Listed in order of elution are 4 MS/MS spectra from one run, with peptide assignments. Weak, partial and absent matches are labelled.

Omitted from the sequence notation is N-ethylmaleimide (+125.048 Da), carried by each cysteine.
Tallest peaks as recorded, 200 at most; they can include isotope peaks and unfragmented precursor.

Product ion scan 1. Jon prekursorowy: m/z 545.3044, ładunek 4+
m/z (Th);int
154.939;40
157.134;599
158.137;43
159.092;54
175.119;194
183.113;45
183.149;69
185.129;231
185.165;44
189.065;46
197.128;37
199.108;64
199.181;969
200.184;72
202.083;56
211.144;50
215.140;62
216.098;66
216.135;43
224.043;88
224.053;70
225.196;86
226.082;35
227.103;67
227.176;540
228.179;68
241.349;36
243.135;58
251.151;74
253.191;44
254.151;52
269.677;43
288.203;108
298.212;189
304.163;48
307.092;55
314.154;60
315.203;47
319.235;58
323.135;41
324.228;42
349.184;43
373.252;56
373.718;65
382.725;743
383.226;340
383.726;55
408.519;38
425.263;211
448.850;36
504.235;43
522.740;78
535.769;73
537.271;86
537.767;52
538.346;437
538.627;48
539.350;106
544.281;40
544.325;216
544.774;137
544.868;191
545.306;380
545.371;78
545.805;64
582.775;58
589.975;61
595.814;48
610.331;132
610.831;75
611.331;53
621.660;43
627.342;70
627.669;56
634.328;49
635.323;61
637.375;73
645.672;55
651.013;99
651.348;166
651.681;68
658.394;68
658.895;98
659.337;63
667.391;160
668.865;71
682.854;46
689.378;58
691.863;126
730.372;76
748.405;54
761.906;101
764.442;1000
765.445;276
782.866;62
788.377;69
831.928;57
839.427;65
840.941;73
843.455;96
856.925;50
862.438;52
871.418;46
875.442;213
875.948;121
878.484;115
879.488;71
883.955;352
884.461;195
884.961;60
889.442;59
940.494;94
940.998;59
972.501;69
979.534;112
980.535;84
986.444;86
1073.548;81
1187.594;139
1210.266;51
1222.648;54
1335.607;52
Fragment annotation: 157.134 = internal LA-CO, 158.137 = internal LA-CO 13C, 175.119 = y1, 185.129 = internal LA, 199.108 = internal PE-CO, 199.181 = a2, 200.184 = a2 13C, 202.083 = internal SN, 215.140 = internal EL-CO, 216.098 = internal TN, 216.135 = internal SK, 227.103 = internal PE, 227.176 = b2, 228.179 = b2 13C, 243.135 = internal EL, 251.151 = internal LH, 269.677 = y4++, 288.203 = y2, 298.212 = b3, 373.718 = y6-H2O++, 382.725 = y6++, 383.226 = y6++ 13C, 383.726 = y6++ 13C2, 425.263 = y3, 538.346 = y4, 539.350 = y4 13C, 651.013 = y17+++, 651.348 = y17+++ 13C, 651.681 = y17+++ 13C2, 667.391 = y5, 764.442 = y6, 765.445 = y6 13C, 831.928 = y14-NH3++, 875.442 = y15-NH3++, 875.948 = y15-NH3++ 13C, 878.484 = y7, 879.488 = y7 13C, 883.955 = y15++, 884.461 = y15++ 13C, 884.961 = y15++ 13C2, 940.494 = y16++, 940.998 = y16++ 13C, 979.534 = y8, 980.535 = y8 13C
Interpretation: LLALSNSKELETNPELHIR with an M+1 precursor - confident
Modifications: none

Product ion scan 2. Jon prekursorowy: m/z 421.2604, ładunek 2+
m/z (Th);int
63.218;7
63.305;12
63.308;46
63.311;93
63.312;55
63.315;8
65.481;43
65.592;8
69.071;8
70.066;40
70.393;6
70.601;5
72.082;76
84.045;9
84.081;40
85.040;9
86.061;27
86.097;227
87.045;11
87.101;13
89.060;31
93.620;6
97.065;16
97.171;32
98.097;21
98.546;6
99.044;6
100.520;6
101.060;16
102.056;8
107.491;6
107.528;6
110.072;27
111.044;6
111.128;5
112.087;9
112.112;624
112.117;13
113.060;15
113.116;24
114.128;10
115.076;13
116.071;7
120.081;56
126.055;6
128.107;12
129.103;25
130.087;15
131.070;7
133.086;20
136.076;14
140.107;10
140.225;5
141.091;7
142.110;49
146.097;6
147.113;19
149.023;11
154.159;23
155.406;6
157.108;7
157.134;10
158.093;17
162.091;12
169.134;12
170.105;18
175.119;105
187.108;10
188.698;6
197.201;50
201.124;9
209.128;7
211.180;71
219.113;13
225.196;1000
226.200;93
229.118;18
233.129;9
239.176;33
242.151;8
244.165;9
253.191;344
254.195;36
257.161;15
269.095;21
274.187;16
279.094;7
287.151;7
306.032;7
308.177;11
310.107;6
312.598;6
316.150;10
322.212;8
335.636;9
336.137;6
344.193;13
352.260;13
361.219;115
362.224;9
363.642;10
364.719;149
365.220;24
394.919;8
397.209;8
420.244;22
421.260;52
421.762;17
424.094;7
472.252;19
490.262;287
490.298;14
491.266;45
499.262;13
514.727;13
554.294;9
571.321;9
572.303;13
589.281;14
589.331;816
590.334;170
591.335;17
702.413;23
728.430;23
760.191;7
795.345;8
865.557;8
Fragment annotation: 72.082 = imm. V, 84.045 = imm. E-H2O, 86.097 = imm. L/I, 87.101 = imm. L/I 13C, 102.056 = imm. E, 112.087 = imm. R-NH3, 112.112 = a1, 113.116 = a1 13C, 140.107 = b1, 157.108 = y1-H2O, 158.093 = y1-NH3, 175.119 = y1, 187.108 = internal SV, 201.124 = internal VE-CO, 225.196 = a2, 226.200 = a2 13C, 229.118 = internal VE, 253.191 = b2, 254.195 = b2 13C, 257.161 = y2-NH3, 274.187 = y2, 316.150 = internal VES, 344.193 = y3-NH3, 352.260 = b3, 361.219 = y3, 362.224 = y3 13C, 421.260 = p++, 421.762 = p++ 13C, 472.252 = y4-H2O, 490.262 = y4, 491.266 = y4 13C, 571.321 = y5-H2O, 572.303 = y5-NH3, 589.331 = y5, 590.334 = y5 13C, 591.335 = y5 13C2, 702.413 = y6
Interpretation: [Delta:H(2)C(2)]-LLVESVR - likely

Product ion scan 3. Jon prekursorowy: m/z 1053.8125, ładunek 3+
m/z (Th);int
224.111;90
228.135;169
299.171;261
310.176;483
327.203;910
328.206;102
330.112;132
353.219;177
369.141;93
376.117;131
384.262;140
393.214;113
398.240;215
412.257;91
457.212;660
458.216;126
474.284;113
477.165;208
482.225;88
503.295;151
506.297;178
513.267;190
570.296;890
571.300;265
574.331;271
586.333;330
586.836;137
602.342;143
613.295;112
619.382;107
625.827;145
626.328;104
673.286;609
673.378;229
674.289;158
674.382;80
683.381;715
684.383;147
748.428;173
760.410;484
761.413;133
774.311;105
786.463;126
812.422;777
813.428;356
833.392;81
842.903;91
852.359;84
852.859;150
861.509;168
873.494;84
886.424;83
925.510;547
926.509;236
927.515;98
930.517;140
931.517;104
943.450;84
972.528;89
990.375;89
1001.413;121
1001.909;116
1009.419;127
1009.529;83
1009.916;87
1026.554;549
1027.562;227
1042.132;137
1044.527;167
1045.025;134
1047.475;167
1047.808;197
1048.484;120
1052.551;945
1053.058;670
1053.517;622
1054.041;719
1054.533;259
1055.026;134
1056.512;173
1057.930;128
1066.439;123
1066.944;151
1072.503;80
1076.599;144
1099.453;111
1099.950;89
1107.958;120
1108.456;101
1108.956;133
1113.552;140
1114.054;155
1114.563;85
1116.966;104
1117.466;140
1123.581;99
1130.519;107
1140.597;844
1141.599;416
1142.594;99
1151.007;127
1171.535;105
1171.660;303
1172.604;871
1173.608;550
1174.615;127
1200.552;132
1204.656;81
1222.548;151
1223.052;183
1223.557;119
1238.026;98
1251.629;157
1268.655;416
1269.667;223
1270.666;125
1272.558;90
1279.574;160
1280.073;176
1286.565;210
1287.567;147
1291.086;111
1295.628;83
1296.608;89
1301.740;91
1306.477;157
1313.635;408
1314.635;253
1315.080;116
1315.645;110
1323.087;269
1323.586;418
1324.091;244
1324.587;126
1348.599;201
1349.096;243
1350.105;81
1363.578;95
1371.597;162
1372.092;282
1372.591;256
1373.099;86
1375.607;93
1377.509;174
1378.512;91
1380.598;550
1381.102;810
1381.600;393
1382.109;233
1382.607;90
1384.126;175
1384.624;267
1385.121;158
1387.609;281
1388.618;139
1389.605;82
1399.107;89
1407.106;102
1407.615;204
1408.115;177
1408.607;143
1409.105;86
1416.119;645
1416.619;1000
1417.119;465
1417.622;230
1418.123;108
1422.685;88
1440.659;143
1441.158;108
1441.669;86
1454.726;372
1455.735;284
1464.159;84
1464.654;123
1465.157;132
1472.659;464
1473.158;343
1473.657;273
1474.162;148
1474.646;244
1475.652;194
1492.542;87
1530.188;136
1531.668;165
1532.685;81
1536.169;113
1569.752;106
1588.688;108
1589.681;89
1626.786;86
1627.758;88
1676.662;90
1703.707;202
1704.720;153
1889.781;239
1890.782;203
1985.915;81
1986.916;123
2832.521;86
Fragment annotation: 228.135 = internal NL, 299.171 = internal NLA, 310.176 = y2, 327.203 = b3, 328.206 = b3 13C, 393.214 = y3-CH4SO, 398.240 = b4, 457.212 = y3, 458.216 = y3 13C, 506.297 = y4-CH4SO, 513.267 = b5, 570.296 = y4, 571.300 = y4 13C, 619.382 = y5-CH4SO, 625.827 = y10-H2O++, 626.328 = y10-H2O++ 13C, 683.381 = y5, 684.383 = y5 13C, 748.428 = y6-CH4SO, 812.422 = y6, 813.428 = y6 13C, 833.392 = y15-H2O++, 852.359 = b17++, 852.859 = b17++ 13C, 861.509 = y7-CH4SO, 925.510 = y7, 926.509 = y7 13C, 927.515 = y7 13C2, 1009.419 = b20++, 1009.529 = y8-NH3, 1009.916 = b20++ 13C, 1026.554 = y8, 1027.562 = y8 13C, 1047.475 = p-NH3+++, 1047.808 = p-NH3+++ 13C, 1056.512 = b10, 1057.930 = b21-NH3++, 1066.439 = b21++, 1066.944 = b21++ 13C, 1076.599 = y9-CH4SO, 1107.958 = b22-H2O++, 1108.456 = b22-H2O++ 13C, 1108.956 = b22-H2O++ 13C2, 1116.966 = b22++, 1117.466 = b22++ 13C, 1123.581 = y9-NH3, 1140.597 = y9, 1141.599 = y9 13C, 1142.594 = y9 13C2, 1171.535 = b11, 1204.656 = y10-CH4SO, 1222.548 = y22++, 1223.052 = y22++ 13C, 1223.557 = y22++ 13C2, 1238.026 = b24++, 1251.629 = y10-NH3, 1268.655 = y10, 1269.667 = y10 13C, 1270.666 = y10 13C2, 1279.574 = y23++, 1280.073 = y23++ 13C, 1286.565 = b12, 1287.567 = b12 13C, 1291.086 = y24-CH4SO++, 1323.087 = y24++, 1323.586 = y24++ 13C, 1324.091 = y24++ 13C2, 1324.587 = y24++ 13C3, 1348.599 = y25-CH4SO++, 1349.096 = y25-CH4SO++ 13C, 1371.597 = y25-H2O++, 1372.092 = y25-H2O++ 13C, 1372.591 = y25-H2O++ 13C2, 1373.099 = y25-H2O++ 13C3, 1380.598 = y25++, 1381.102 = y25++ 13C, 1381.600 = y25++ 13C2, 1382.109 = y25++ 13C3, 1384.126 = y26-CH4SO++, 1384.624 = y26-CH4SO++ 13C, 1385.121 = y26-CH4SO++ 13C2, 1387.609 = b13, 1388.618 = b13 13C, 1407.106 = y26-H2O++, 1407.615 = y26-NH3++, 1408.115 = y26-NH3++ 13C, 1408.607 = y26-NH3++ 13C2, 1409.105 = y26-NH3++ 13C3, 1416.119 = y26++, 1416.619 = y26++ 13C, 1417.119 = y26++ 13C2, 1417.622 = y26++ 13C3, 1440.659 = y27-CH4SO++, 1441.158 = y27-CH4SO++ 13C, 1441.669 = y27-CH4SO++ 13C2, 1454.726 = y12, 1455.735 = y12 13C, 1464.159 = y27-NH3++, 1464.654 = y27-NH3++ 13C, 1465.157 = y27-NH3++ 13C2, 1472.659 = y27++, 1473.158 = y27++ 13C, 1473.657 = y27++ 13C2, 1474.162 = y27++ 13C3, 1531.668 = b15, 1569.752 = y13, 1588.688 = b16, 1589.681 = b16 13C, 1703.707 = b17, 1704.720 = b17 13C, 1889.781 = b19, 1890.782 = b19 13C
Interpretation: VNLADSNGERDDTSGGDGEQNTLEILM[Oxidation]YK with an M+2 precursor - confident
Modifications: oxidation on M27

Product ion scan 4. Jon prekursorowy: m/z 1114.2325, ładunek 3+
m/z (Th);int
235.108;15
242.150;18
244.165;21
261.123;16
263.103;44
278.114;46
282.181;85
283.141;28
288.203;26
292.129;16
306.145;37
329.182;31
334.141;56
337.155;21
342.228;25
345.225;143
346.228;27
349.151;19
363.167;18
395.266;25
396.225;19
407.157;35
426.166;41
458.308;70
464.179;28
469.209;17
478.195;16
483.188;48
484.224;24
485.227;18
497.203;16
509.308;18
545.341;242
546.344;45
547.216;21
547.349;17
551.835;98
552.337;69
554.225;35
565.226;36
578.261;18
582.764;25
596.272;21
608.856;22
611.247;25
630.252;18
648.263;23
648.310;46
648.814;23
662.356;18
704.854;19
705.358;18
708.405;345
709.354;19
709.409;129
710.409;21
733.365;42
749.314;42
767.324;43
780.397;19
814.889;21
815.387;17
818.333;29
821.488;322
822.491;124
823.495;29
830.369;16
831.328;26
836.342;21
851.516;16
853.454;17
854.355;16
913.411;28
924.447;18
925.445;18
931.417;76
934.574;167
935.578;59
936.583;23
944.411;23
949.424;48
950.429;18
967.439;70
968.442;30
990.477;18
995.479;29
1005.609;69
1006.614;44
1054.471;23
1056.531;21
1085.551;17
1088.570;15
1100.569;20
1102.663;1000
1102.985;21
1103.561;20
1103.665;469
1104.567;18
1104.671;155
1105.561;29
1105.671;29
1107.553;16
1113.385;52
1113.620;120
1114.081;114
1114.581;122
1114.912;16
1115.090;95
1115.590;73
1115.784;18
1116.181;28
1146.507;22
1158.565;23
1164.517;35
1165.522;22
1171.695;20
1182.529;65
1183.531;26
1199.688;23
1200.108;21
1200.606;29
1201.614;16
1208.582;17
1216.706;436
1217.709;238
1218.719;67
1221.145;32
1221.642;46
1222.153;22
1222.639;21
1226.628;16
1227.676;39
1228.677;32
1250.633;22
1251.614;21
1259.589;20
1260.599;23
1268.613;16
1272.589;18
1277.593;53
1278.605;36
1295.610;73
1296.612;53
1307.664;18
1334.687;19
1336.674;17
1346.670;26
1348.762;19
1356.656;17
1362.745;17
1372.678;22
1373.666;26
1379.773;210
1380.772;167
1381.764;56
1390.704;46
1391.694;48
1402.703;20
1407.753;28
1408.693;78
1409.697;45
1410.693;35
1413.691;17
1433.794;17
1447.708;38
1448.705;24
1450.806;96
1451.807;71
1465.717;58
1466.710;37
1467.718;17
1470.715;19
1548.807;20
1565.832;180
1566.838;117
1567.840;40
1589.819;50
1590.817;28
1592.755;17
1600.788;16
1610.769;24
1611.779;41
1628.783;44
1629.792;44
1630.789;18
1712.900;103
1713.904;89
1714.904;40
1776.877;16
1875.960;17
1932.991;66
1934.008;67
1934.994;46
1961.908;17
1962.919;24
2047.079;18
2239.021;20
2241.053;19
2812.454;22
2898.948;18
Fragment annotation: 329.182 = b3, 596.272 = y11-NH3++, 648.310 = y12++, 648.814 = y12++ 13C, 704.854 = y13++, 705.358 = y13++ 13C, 836.342 = y8-NH3, 949.424 = y9-NH3, 950.429 = y9-NH3 13C, 1085.551 = b10, 1208.582 = y11, 1277.593 = y12-H2O, 1278.605 = y12-H2O 13C, 1295.610 = y12, 1296.612 = y12 13C, 1334.687 = y25++, 1336.674 = b25-NH3++, 1372.678 = b13-H2O, 1373.666 = b13-NH3, 1390.704 = b13, 1391.694 = y13-NH3, 1408.693 = y13, 1409.697 = y13 13C, 1410.693 = y13 13C2, 1589.819 = b15, 1590.817 = b15 13C, 1932.991 = y18-NH3, 1934.008 = y18-NH3 13C
Interpretation: QTVETIAENVFASAKTQIISNQLAMNTSSSR with an M+1 precursor - possible

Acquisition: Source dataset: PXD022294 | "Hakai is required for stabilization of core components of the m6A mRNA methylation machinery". Origin (species): Drosophila melanogaster. Conditions of this sample: strain: S2R+; material: cells; genotype: control knockdown (lacZ dsRNA). Proteins were subjected to digestion with trypsin. Run on Q Exactive Plus, fragmented with HCD.